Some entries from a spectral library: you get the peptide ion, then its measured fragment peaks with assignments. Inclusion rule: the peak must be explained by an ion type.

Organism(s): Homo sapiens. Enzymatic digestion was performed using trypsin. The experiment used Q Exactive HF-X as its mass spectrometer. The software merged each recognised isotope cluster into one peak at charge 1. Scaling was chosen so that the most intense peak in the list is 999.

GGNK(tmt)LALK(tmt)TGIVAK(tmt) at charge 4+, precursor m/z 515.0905
115.051   34 [b2]
229.094   29 [b3]
230.171   999 [tag ion]
376.277   546 [y1]
447.314   150 [y2]
546.383   92 [y3]
558.358   40 [a4]
586.353   95 [b4]
1287.880   47 [y8]
1358.919   22 [y9]
Chance of being right: 0.99

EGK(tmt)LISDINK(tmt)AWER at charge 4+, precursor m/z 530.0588
102.055   47 [a1]
112.087   29 [R-NH3 immonium]
159.092   52 [W immonium]
169.061   59 [b2-H2O]
175.119   223 [y1]
230.171   999 [tag ion]
287.135   27 [y2-NH3]
516.335   100 [a3]
526.320   352 [b3-H2O]
528.372   29 [int. GK(tmt)L]
544.330   385 [b3]
561.279   42 [y4]
629.420   76 [a4]
639.405   109 [b4-H2O]
657.415   151 [b4]
1032.582   75 [y6]
1145.666   269 [y7]
1260.694   96 [y8]
1347.726   670 [y9]
1460.808   101 [y10]
Chance of being right: 0.99